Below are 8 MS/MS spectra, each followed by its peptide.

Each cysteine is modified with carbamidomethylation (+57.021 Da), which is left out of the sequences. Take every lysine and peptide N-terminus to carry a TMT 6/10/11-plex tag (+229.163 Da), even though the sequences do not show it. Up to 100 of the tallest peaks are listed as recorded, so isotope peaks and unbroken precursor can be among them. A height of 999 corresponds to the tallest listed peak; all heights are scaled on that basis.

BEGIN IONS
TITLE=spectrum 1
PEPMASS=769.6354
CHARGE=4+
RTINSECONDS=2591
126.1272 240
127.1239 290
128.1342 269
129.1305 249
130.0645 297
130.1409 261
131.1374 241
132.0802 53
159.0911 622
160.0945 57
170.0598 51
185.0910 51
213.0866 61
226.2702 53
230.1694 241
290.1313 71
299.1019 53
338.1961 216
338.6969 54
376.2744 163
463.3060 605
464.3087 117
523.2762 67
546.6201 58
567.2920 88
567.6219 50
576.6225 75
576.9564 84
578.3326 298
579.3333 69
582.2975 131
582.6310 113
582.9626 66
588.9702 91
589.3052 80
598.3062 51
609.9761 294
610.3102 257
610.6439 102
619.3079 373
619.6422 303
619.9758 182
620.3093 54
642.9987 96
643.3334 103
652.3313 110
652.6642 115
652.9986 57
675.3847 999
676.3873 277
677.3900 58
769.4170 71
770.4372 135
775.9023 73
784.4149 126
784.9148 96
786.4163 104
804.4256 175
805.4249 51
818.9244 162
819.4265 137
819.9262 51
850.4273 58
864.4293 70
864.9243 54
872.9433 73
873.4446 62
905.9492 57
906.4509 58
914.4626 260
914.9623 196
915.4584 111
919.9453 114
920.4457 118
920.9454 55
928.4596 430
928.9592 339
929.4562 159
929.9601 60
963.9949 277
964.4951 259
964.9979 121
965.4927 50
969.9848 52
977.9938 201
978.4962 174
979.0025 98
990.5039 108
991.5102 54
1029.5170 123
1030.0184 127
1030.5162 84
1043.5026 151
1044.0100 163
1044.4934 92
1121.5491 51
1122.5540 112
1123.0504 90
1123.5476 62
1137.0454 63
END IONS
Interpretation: EERPGREEILECQVMWEPDSK (prob. 0.99)
Modified residues: only the fixed ones
Calculated monoisotopic mass: 3074.5207 Da
Protein: Acetoacetyl-CoA synthetase (AACS, Q86V21)
Position in protein: 4-24
Assignments:
reporter	126.1272
reporter	127.1239
reporter	128.1342
reporter	129.1305
reporter	130.1409
reporter	131.1374
Imm-W	159.0911
Imm-W iso1	160.0945
int(PD-28)	185.0910
int(PD)	213.0866
cleaved tag	230.1694
y4(2+)	338.1961
y4(2+) iso1	338.6969
y1	376.2744
y2	463.3060
y2 iso1	464.3087
b11(3+)	523.2762
b12(3+)	576.6225
b12(3+) iso1	576.9564
y3	578.3326
y3 iso1	579.3333
b13(3+)	619.3079
b13(3+) iso1	619.6422
b13(3+) iso2	619.9758
b13(3+) iso3	620.3093
b14(3+)	652.3313
b14(3+) iso1	652.6642
b14(3+) iso2	652.9986
y4	675.3847
y4 iso1	676.3873
y4 iso2	677.3900
b11-17(2+)	775.9023
b11(2+)	784.4149
b11(2+) iso1	784.9148
y5-18	786.4163
y5	804.4256
y5 iso1	805.4249
b12(2+)	864.4293
b12(2+) iso1	864.9243
b13-17(2+)	919.9453
b13-17(2+) iso1	920.4457
b13-17(2+) iso2	920.9454
b13(2+)	928.4596
b13(2+) iso1	928.9592
b13(2+) iso2	929.4562
b13(2+) iso3	929.9601
b14(2+)	977.9938
b14(2+) iso1	978.4962
b14(2+) iso2	979.0025
y6	990.5039
y6 iso1	991.5102
y7	1121.5491

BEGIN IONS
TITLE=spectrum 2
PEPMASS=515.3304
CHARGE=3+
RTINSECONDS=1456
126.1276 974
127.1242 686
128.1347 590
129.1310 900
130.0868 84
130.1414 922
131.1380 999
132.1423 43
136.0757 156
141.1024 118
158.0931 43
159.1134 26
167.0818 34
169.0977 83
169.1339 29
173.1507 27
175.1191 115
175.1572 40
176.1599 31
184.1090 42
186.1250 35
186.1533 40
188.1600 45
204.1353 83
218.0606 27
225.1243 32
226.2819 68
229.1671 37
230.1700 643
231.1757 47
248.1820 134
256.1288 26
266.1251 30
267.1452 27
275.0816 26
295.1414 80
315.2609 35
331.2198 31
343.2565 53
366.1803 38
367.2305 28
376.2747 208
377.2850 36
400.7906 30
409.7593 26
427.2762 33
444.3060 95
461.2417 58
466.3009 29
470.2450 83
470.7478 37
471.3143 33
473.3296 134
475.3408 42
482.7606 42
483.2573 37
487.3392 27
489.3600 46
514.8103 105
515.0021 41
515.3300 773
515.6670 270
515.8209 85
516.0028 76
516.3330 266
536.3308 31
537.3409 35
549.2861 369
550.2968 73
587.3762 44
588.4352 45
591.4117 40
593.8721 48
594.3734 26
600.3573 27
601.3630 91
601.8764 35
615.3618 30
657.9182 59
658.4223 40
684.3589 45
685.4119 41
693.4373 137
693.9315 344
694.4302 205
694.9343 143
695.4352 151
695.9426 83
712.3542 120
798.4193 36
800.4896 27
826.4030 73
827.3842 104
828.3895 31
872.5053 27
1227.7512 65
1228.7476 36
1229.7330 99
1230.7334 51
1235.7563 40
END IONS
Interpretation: IQKENPK (prob. 0.90)
Modified residues: only the fixed ones
Calculated monoisotopic mass: 1542.9702 Da
Protein: CDGSH iron-sulfur domain-containing protein 2 (CISD2, Q8N5K1)
Position in protein: 75-81
Assignments:
reporter	126.1276
reporter	127.1242
reporter	128.1347
reporter	129.1310
reporter	130.1414
reporter	131.1380
reporter iso1	132.1423
cleaved tag	230.1700
cleaved tag iso1	231.1757
a1	315.2609
b1	343.2565
y1	376.2747
b2	471.3143
y2	473.3296
parent(3+)	515.3300
parent(3+) iso1	515.6670
parent(3+) iso2	516.0028
b5(2+)	536.3308
y5(2+)	537.3409
y3	587.3762
y6(2+)	601.3630

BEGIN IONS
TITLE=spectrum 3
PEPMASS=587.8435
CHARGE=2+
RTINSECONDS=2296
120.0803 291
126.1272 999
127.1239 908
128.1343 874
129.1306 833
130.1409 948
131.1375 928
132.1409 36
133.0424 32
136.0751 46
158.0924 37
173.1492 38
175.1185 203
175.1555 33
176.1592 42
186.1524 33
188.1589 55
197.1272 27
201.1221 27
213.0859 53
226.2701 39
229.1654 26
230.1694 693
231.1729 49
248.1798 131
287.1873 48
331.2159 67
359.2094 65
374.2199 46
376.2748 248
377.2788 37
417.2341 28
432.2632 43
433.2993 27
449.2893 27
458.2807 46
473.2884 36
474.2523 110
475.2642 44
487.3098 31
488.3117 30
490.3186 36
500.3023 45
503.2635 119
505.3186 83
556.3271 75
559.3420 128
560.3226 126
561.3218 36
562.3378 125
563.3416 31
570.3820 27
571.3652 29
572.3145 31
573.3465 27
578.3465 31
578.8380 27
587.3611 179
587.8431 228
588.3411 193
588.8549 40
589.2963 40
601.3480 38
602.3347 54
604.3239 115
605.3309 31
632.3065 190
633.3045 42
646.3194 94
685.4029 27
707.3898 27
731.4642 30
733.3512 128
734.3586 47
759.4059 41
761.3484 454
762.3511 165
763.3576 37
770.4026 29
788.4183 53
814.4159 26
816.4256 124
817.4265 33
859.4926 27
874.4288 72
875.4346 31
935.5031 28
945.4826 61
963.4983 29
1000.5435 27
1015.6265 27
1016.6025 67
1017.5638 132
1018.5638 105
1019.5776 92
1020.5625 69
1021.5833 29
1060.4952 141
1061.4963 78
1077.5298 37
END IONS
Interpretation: GSVMPSVIR (prob. 0.90)
Modified residues: only the fixed ones
Calculated monoisotopic mass: 1173.6743 Da
Protein: Condensin-2 complex subunit D3 (NCAPD3, P42695)
Position in protein: 912-920
Assignments:
reporter	126.1272
reporter	127.1239
reporter	128.1343
reporter	129.1306
reporter	130.1409
reporter	131.1375
reporter iso1	132.1409
y1-17	158.0924
y1	175.1185
cleaved tag	230.1694
cleaved tag iso1	231.1729
b1	287.1873
b2	374.2199
b3	473.2884
y5	571.3652
parent-18(2+)	578.8380
parent(2+)	587.8431
parent(2+) iso1	588.3411
b4	604.3239
b4 iso1	605.3309
b6-18	770.4026
b6	788.4183

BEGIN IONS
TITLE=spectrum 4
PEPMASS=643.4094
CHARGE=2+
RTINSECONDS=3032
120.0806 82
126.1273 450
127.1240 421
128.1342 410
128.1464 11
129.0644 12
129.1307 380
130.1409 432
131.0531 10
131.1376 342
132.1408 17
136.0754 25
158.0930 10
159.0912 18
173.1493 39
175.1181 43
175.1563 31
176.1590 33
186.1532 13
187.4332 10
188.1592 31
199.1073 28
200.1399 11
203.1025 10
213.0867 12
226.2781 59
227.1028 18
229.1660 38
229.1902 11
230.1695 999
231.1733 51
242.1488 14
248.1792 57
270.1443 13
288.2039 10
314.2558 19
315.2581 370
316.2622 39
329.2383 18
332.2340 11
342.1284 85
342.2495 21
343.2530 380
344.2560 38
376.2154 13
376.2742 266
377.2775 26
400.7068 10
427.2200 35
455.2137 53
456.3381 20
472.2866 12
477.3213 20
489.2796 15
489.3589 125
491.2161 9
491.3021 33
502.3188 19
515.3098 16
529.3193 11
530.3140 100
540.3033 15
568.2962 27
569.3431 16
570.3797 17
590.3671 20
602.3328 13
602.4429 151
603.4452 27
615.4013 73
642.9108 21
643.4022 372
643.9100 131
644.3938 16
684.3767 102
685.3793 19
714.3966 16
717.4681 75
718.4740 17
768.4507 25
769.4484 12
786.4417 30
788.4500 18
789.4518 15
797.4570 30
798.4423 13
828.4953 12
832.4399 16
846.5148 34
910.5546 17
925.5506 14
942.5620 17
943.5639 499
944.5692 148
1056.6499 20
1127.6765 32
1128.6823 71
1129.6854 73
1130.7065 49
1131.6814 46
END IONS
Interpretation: IPEDILK (prob. 0.99)
Modified residues: only the fixed ones
Calculated monoisotopic mass: 1284.8059 Da
Assignments:
reporter	126.1273
reporter	127.1240
reporter	128.1342
reporter	129.1307
reporter	130.1409
reporter	131.1376
reporter iso1	132.1408
int(PE-28)	199.1073
int(PE)	227.1028
cleaved tag	230.1695
cleaved tag iso1	231.1733
a1	315.2581
a1 iso1	316.2622
int(PED)	342.1284
b1	343.2530
b1 iso1	344.2560
y1	376.2742
y1 iso1	377.2775
int(PEDI)	455.2137
y6(2+)	472.2866
y2	489.3589
int(PEDIL)	568.2962
b3	569.3431
y3	602.4429
y3 iso1	603.4452
b4	684.3767
b4 iso1	685.3793
y4	717.4681
y4 iso1	718.4740
b5	797.4570
y5-18	828.4953
y5	846.5148
b6	910.5546
y6-18	925.5506
y6	943.5639
y6 iso1	944.5692

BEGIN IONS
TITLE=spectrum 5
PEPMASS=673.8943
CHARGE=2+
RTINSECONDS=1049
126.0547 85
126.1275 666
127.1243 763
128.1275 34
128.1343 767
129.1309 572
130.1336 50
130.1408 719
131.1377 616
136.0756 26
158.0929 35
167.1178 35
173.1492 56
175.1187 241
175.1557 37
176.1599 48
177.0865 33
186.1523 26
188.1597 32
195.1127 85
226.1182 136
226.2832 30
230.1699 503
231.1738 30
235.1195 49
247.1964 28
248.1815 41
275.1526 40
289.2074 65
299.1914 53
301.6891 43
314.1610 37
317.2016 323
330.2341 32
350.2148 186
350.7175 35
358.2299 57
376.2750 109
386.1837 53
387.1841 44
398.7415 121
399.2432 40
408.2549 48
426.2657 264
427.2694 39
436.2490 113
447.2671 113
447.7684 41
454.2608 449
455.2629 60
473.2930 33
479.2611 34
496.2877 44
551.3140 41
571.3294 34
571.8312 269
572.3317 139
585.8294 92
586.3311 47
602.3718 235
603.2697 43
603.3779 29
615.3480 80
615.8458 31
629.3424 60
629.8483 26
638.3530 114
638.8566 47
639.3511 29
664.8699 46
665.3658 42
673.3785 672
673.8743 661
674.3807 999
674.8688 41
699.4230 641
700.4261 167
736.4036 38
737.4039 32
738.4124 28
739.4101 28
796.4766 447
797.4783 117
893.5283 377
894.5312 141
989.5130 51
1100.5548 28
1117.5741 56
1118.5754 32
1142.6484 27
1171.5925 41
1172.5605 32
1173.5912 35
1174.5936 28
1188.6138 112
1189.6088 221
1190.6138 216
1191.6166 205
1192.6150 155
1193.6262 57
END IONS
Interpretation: SHPPPPEK (prob. 0.99)
Modified residues: only the fixed ones
Calculated monoisotopic mass: 1345.7760 Da
Protein: Negative regulator of P-body association (NBDY, A0A0U1RRE5)
Position in protein: 61-68
Assignments:
reporter	126.1275
reporter	127.1243
reporter	128.1275
reporter	128.1343
reporter	129.1309
reporter	130.1336
reporter	130.1408
reporter	131.1377
int(PP-28)	167.1178
int(PP)	195.1127
cleaved tag	230.1699
cleaved tag iso1	231.1738
int(HP)	235.1195
a1	289.2074
b1	317.2016
y4(2+)	350.2148
y4(2+) iso1	350.7175
y1	376.2750
y5(2+)	398.7415
y5(2+) iso1	399.2432
a2	426.2657
a2 iso1	427.2694
b2-18	436.2490
y6(2+)	447.2671
y6(2+) iso1	447.7684
b2	454.2608
b2 iso1	455.2629
b3	551.3140
y3	602.3718
y3 iso1	603.3779
y4	699.4230
y4 iso1	700.4261
y5	796.4766
y5 iso1	797.4783
y6	893.5283
y6 iso1	894.5312

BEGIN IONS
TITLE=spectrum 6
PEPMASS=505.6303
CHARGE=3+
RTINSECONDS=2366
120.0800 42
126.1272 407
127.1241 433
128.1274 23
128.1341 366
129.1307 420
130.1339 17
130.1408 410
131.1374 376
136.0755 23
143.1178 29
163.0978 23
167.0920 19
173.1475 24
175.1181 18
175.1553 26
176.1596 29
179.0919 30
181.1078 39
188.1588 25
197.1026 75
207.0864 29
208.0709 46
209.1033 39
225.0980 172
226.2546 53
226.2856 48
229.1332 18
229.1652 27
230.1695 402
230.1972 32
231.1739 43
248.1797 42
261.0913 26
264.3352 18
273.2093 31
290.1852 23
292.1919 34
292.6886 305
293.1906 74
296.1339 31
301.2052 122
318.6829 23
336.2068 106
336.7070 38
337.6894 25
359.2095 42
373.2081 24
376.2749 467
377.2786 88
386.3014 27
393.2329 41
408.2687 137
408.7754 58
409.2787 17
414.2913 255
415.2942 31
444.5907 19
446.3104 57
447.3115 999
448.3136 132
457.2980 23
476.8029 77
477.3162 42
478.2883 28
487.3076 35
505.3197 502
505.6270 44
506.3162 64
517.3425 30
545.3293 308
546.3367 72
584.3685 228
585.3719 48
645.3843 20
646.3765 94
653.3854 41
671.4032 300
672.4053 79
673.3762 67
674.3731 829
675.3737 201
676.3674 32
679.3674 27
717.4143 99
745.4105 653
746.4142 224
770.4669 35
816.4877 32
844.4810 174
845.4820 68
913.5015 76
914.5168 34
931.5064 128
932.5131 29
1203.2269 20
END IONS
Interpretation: ALMEAVSHAK (prob. 0.99)
Modified residues: only the fixed ones
Calculated monoisotopic mass: 1513.8692 Da
Protein: Brefeldin A-inhibited guanine nucleotide-exchange protein 2 (ARFGEF2, Q9Y6D5)
Position in protein: 869-878
Assignments:
reporter	126.1272
reporter	127.1241
reporter	128.1274
reporter	128.1341
reporter	129.1307
reporter	130.1339
reporter	130.1408
reporter	131.1374
int(HA-28)	181.1078
int(SH-28)	197.1026
int(SH-18)	207.0864
int(HA)	209.1033
int(SH)	225.0980
cleaved tag	230.1695
cleaved tag iso1	231.1739
int(ME)	261.0913
a1	273.2093
y3(2+)	292.6886
y3(2+) iso1	293.1906
int(SHA)	296.1339
b1	301.2052
y4(2+)	336.2068
y4(2+) iso1	336.7070
y1	376.2749
y1 iso1	377.2786
a2	386.3014
b2	414.2913
b2 iso1	415.2942
y2	447.3115
y2 iso1	448.3136
parent(3+)	505.6270
a3	517.3425
b3	545.3293
b3 iso1	546.3367
y3	584.3685
y3 iso1	585.3719
a4	646.3765
y4-18	653.3854
y4	671.4032
y4 iso1	672.4053
b4	674.3731
b4 iso1	675.3737
a5	717.4143
b5	745.4105
b5 iso1	746.4142
y5	770.4669
a6	816.4877
b6	844.4810
b6 iso1	845.4820
b7-18	913.5015
b7	931.5064
b7 iso1	932.5131

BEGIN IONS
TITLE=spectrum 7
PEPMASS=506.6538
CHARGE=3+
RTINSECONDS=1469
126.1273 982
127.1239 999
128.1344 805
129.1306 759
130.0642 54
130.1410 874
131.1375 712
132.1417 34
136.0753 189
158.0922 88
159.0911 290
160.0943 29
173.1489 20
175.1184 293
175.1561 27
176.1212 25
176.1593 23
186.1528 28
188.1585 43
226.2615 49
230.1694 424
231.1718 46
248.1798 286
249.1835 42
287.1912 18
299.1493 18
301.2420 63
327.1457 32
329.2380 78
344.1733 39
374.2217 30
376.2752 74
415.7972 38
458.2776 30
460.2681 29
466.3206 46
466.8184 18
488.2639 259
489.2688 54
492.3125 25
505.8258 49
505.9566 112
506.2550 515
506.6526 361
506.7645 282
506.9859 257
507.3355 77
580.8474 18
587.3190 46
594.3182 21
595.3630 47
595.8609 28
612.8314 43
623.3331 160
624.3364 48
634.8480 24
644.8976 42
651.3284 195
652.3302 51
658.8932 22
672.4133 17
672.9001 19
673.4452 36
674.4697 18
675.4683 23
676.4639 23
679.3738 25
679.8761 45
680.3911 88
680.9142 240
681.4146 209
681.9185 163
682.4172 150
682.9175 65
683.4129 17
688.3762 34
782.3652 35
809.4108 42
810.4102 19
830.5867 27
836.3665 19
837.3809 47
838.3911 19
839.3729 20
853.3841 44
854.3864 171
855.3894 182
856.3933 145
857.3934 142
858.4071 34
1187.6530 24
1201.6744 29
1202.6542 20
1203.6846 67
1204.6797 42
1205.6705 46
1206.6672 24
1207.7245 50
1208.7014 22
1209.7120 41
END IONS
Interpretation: VEETPKK (prob. 0.90)
Modified residues: only the fixed ones
Calculated monoisotopic mass: 1516.9433 Da
Protein: Cyclin-K (CCNK, O75909)
Position in protein: 106-112
Assignments:
reporter	126.1273
reporter	127.1239
reporter	128.1344
reporter	129.1306
reporter	130.1410
reporter	131.1375
reporter iso1	132.1417
cleaved tag	230.1694
cleaved tag iso1	231.1718
a1	301.2420
b1	329.2380
y1	376.2752
y3(2+)	415.7972
b2	458.2776
y4(2+)	466.3206
y4(2+) iso1	466.8184
parent(3+)	506.6526
parent(3+) iso1	506.9859
b3	587.3190
y6(2+)	595.3630
y6(2+) iso1	595.8609
b4	688.3762
y3	830.5867

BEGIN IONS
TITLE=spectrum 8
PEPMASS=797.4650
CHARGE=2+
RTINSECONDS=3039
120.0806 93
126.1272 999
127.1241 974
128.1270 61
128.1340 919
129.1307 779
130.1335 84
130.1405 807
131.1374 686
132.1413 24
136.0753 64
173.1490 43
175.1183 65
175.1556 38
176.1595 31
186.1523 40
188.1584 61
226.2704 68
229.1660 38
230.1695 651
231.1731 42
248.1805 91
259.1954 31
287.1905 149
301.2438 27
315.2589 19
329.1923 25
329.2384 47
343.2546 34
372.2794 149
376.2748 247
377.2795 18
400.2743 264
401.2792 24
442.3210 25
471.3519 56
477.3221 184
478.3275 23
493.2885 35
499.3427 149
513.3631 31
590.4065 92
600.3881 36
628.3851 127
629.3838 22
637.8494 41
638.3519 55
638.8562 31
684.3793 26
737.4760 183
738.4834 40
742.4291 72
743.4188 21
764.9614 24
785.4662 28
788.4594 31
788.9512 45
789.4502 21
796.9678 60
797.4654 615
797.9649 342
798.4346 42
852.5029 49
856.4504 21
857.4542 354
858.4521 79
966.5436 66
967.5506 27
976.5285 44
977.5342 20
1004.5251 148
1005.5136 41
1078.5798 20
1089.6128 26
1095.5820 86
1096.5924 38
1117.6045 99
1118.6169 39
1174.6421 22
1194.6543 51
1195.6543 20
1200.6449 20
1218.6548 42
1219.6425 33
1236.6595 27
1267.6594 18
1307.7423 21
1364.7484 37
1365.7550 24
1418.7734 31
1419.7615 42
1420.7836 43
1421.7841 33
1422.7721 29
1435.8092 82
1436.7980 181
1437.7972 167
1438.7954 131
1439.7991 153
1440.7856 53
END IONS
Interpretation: GLVENDFLTK (prob. 0.99)
Modified residues: only the fixed ones
Calculated monoisotopic mass: 1592.9180 Da
Protein: Myotubularin-related protein 13 (SBF2, Q86WG5)
Position in protein: 397-406
Assignments:
Imm-F	120.0806
reporter	126.1272
reporter	127.1241
reporter	128.1270
reporter	128.1340
reporter	129.1307
reporter	130.1335
reporter	130.1405
reporter	131.1374
reporter iso1	132.1413
cleaved tag	230.1695
cleaved tag iso1	231.1731
a1	259.1954
b1	287.1905
a2	372.2794
y1	376.2748
y1 iso1	377.2795
b2	400.2743
b2 iso1	401.2792
a3	471.3519
y2	477.3221
y2 iso1	478.3275
b3	499.3427
y3	590.4065
a4	600.3881
b4	628.3851
b4 iso1	629.3838
y4	737.4760
y4 iso1	738.4834
b5	742.4291
parent-18(2+)	788.4594
parent-17(2+)	788.9512
parent-17(2+) iso1	789.4502
parent(2+)	797.4654
parent(2+) iso1	797.9649
y5	852.5029
b6	857.4542
b6 iso1	858.4521
y6	966.5436
y6 iso1	967.5506
a7	976.5285
a7 iso1	977.5342
b7	1004.5251
a8	1089.6128
y7	1095.5820
y7 iso1	1096.5924
b8	1117.6045
b8 iso1	1118.6169
y8	1194.6543
y8 iso1	1195.6543
b9-18	1200.6449
b9	1218.6548
y9	1307.7423

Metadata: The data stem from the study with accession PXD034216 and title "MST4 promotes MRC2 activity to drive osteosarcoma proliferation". Sample from Homo sapiens. Experimental condition: strain: SaOS-2; material: osteosarcoma cells; tmt mix: MST4 overexpression and empty vector control, three replicates each. Proteins were subjected to digestion with trypsin. For these measurements the instrument was Orbitrap Fusion and fragmentation was done by HCD.